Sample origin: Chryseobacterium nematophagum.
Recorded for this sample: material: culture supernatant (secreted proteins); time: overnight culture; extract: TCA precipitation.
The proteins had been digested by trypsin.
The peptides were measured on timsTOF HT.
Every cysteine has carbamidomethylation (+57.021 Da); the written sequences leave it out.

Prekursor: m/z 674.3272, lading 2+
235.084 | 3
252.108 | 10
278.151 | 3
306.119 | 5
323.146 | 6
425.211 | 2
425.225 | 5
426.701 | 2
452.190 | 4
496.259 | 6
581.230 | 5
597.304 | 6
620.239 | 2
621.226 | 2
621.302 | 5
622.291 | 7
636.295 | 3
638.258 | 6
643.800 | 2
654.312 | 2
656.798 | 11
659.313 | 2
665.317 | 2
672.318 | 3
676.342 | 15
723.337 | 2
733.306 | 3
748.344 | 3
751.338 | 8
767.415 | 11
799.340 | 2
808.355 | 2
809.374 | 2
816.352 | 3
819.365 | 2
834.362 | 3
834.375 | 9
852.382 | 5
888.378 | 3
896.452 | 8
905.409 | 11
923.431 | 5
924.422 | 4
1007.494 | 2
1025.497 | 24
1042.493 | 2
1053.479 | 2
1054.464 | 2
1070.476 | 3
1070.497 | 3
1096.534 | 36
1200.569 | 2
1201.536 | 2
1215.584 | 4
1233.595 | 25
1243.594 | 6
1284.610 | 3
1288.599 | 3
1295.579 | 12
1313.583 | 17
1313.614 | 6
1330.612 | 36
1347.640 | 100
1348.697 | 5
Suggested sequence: NHAEEGLTAFMK
Probability correct: 99%
Alternatives: none
Mods: none
Error: +8.1 ppm
Matched intensity: 65%
Bonds covered: 11 of 11
Protein's organism: Chryseobacterium nematophagum
Annotation: 235.084 (b2-NH3); 252.108 (b2); 278.151 (y2); 306.119 (b3-NH3); 323.146 (b3); 425.225 (y3); 426.701 (b8(2+)); 452.190 (b4); 496.259 (y4); 581.230 (b5); 597.304 (y5); 620.239 (b6-H2O); 621.226 (b6-NH3); 638.258 (b6); 665.317 (precursor-H2O(2+)); 751.338 (b7); 767.415 (y7); 834.375 (b8-H2O); 852.382 (b8); 896.452 (y8); 905.409 (b9-H2O); 923.431 (b9); 1007.494 (y9-H2O); 1025.497 (y9); 1042.493 (a10); 1053.479 (b10-NH3); 1070.497 (b10); 1096.534 (y10); 1201.536 (b11); 1215.584 (y11-H2O); 1233.595 (y11); 1347.640 (precursor)